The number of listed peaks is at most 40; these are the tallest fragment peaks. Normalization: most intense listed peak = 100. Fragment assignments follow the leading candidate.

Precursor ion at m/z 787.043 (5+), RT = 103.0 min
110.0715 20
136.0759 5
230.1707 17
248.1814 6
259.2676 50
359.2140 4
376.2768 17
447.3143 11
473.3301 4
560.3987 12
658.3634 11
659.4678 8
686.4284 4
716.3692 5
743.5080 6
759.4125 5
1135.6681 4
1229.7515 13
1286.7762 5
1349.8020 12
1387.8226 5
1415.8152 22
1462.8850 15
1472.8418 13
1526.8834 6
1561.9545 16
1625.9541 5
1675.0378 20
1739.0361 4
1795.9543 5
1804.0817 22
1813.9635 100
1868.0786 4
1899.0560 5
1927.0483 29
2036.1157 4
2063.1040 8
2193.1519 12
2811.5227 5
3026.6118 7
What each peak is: none made
Proposed peptides: not identified
Measured neutral mass: 3930.179 Da

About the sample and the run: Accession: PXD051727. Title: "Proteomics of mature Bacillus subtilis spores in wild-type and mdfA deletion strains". The sample analysed here came from Bacillus subtilis PY79. Sample conditions: strain: PY79; material: mature spores; extract: high pH reversed-phase peptide fraction; fraction: 5. Digested with trypsin. Measurements were performed with Orbitrap Fusion as the instrument.